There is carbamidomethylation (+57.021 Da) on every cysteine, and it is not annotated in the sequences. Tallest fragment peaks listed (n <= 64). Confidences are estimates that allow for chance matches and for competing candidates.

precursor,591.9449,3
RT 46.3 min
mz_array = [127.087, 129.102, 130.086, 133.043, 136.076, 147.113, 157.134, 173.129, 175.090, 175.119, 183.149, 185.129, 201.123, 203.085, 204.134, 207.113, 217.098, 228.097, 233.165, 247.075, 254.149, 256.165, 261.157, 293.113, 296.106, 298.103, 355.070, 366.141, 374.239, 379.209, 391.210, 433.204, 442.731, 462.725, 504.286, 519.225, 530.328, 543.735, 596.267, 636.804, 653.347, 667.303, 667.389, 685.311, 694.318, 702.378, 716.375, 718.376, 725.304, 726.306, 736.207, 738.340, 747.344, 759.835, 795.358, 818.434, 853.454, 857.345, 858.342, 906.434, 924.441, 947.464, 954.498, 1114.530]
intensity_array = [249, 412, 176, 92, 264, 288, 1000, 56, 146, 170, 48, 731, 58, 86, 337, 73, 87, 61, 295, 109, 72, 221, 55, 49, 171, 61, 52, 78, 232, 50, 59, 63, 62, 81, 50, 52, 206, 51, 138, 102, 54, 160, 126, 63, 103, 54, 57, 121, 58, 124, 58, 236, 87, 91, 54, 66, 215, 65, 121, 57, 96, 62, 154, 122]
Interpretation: ALAMDGTCTGEHGVGLGK, probability 99%
Modifications: only the fixed ones | Matched intensity: 56% | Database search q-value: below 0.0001 | Order taken from the database: A1-L2, G6-T7, G10-E11, G13-V14, G15-L16
Peak labels: {"147.113": "y1", "204.134": "y2", "374.239": "y4", "530.328": "y6", "667.389": "y7", "853.454": "y9", "954.498": "y10", "1114.530": "y11", "636.804": "y13++", "694.318": "y14++", "759.835": "y15++", "795.358": "y16++", "185.129": "b2", "256.165": "b3", "129.102": "y1-H2O", "130.086": "y1-NH3", "685.311": "y14-H2O++", "157.134": "a2", "175.090": "int. AM-CO", "203.085": "int. AM", "247.075": "int. MD", "133.043": "imm. C(cam)"}

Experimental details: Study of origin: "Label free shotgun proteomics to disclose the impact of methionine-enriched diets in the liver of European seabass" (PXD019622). The origin of the sample is Dicentrarchus labrax. Sample details: material: liver; time: 85 days of feeding. Proteins were subjected to digestion with trypsin. MS used: Q Exactive.